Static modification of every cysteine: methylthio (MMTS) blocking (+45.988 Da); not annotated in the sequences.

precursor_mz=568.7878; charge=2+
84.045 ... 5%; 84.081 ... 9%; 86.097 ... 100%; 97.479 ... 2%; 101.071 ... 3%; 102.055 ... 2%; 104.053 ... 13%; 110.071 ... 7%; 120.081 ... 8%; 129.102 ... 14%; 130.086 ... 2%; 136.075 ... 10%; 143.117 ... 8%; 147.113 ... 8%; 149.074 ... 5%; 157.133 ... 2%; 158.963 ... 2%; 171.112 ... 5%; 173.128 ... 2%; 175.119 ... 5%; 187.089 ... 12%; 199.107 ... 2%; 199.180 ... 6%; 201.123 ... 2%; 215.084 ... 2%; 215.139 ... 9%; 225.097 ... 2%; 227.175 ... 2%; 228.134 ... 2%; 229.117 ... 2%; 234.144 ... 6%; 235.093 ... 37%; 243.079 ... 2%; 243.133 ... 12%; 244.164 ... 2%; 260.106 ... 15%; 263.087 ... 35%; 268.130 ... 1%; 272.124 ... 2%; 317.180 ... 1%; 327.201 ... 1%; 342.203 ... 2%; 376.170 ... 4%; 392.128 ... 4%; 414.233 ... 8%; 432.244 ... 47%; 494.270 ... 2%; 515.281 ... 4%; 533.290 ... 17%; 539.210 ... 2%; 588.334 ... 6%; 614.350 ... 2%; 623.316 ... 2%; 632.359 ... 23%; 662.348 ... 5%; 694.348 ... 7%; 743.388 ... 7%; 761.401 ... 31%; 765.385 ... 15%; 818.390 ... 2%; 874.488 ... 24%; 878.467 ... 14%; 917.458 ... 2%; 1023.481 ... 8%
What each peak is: 147.113 is y1+; 234.144 is y2+; 432.244 is y4+; 533.290 is y5+; 632.359 is y6+; 761.401 is y7+; 874.488 is y8+; 1023.481 is y9+; 263.087 is b2+; 376.170 is b3+; 129.102 is y1-H2O+; 130.086 is y1-NH3+; 317.180 is y3-H2O+; 414.233 is y4-H2O+; 515.281 is y5-H2O+; 614.350 is y6-H2O+; 743.388 is y7-H2O+; 235.093 is a2+; 171.112 is internal TP-CO; 173.128 is internal VT-CO; 199.107 is internal TP; 201.123 is internal VT; 215.139 is internal IE-CO; 229.117 is internal EV; 243.133 is internal IE; 342.203 is internal IEV; 392.128 is internal CIE; 84.045 is E-H2O immonium; 84.081 is K-NH3 immonium; 86.097 is L/I immonium; 102.055 is E immonium
Ranked matches:
1) LCIEVTPTSK: 99%
Chemical formula: C48H85N11O16S2 | Theoretical neutral mass: 1135.5617 Da | Mass error: -0.6 ppm | Cleavages seen: 8 of 9 | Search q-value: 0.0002 | From protein: Translation initiation factor RLI1 (RLI1, Q03195) | Organism: Saccharomyces cerevisiae | Residues the ladder does not order: P7-T8

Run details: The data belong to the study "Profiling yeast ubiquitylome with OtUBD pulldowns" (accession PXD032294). Species sampled: Saccharomyces cerevisiae. Recorded for this sample: material: whole cell lysate, affinity pulldown eluate; medium: YPD; time: mid-exponential phase. The enzyme used for digestion was trypsin. Source instrument: Q Exactive.